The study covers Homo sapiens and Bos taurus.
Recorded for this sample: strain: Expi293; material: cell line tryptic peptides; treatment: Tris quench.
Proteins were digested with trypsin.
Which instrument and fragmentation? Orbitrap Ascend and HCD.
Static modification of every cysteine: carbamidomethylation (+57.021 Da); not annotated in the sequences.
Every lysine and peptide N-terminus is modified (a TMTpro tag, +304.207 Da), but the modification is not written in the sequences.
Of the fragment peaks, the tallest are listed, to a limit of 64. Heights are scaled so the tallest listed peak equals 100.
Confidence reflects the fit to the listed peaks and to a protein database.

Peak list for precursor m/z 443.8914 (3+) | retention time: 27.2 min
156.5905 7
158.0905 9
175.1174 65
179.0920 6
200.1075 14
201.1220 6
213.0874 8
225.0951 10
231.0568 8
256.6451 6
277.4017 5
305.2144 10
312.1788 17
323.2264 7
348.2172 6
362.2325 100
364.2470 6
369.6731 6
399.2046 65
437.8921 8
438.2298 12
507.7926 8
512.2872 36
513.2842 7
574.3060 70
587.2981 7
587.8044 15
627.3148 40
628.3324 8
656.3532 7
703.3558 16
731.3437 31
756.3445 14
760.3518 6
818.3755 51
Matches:
1. GPDEDLSHR | 0.99
Monoisotopic mass: 1328.6645 Da
Error: -9.1 ppm
From protein: Putative divalent cation/proton antiporter TMEM165 (TMEM165, Q9HC07)
Protein positions: 34-42
Protein's organism: Homo sapiens
Observed mass: 1328.652 Da
Peptide ends: one end was not made by the enzyme
Fragment ions:
| m/z | ion |
|---|---|
| 156.59 | y2++ |
| 158.09 | y1-NH3 |
| 175.12 | y1 |
| 200.11 | y3++ |
| 201.12 | int. LS |
| 225.10 | int. SH |
| 256.65 | y4++ |
| 312.18 | y2 |
| 362.23 | b1 |
| 369.67 | y6-H2O++ |
| 399.20 | y3 |
| 437.89 | parent-H2O+++ |
| 438.23 | parent-H2O+++ isotope |
| 512.29 | y4 |
| 574.31 | b3 |
| 627.31 | y5 |
| 703.36 | b4 |
| 756.34 | y6 |
| 818.38 | b5 |